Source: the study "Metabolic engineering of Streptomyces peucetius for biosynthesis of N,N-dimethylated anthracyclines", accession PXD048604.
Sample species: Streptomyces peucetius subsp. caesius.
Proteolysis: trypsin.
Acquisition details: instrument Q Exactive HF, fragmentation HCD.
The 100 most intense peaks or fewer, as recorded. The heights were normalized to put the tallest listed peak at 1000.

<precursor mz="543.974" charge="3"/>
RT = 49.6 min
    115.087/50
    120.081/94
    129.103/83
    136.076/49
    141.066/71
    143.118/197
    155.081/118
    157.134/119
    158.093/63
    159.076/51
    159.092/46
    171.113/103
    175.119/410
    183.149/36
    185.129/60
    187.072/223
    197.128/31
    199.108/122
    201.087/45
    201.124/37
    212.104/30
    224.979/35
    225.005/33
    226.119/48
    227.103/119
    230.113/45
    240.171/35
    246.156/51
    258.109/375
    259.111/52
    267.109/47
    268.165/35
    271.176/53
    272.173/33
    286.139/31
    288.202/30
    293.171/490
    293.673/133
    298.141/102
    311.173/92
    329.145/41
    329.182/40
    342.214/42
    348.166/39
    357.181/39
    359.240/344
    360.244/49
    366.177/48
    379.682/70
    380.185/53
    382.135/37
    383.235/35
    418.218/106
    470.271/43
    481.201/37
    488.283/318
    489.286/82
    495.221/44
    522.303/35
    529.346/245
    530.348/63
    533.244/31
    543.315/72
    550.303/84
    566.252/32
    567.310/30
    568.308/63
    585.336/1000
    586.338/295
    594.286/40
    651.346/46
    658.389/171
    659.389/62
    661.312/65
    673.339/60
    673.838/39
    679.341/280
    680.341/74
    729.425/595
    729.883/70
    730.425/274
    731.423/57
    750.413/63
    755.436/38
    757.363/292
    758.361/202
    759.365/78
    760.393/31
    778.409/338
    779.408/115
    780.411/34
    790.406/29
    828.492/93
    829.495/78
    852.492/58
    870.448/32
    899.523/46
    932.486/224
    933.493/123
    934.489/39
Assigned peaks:
585.336	y5
293.171	y5^2
175.119	y1
359.240	y3
778.409	b7
488.283	y4
586.338	y5 iso1
679.341	b6
932.486	b9
143.118	int(GI-CO)
293.673	y5^2 iso1
933.493	b9 iso1
199.108	int(PE-CO)
227.103	int(PE)
157.134	a2
155.081	int(PG)
779.408	b7 iso1
171.113	int(GI)
298.141	int(PEA)
550.303	b5
489.286	y4 iso1
680.341	b6 iso1
568.308	y5-NH3
750.413	a7
158.093	y1-NH3
185.129	b2
852.492	y8
271.176	y2-NH3
360.244	y3 iso1
366.177	int(LDH)
267.109	int(HE)
651.346	a6
201.087	int(EA)
495.221	int(LDHE)
470.271	y4-H2O
342.214	y3-NH3
934.489	b9 iso2
755.436	y7
481.201	int(DHEV)
382.135	int(DHE)
268.165	int(PGI)
522.303	a5
780.411	b7 iso2
197.128	int(VP)
760.393	b7-H2O
288.202	y2
Likeliest peptide: ALLDHEVPGIPEAIR
Reliability: 0.99
Runners-up: none in contention
Mods: none; Elemental formula: C73H120N20O22; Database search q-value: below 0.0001; Species: Streptomyces peucetius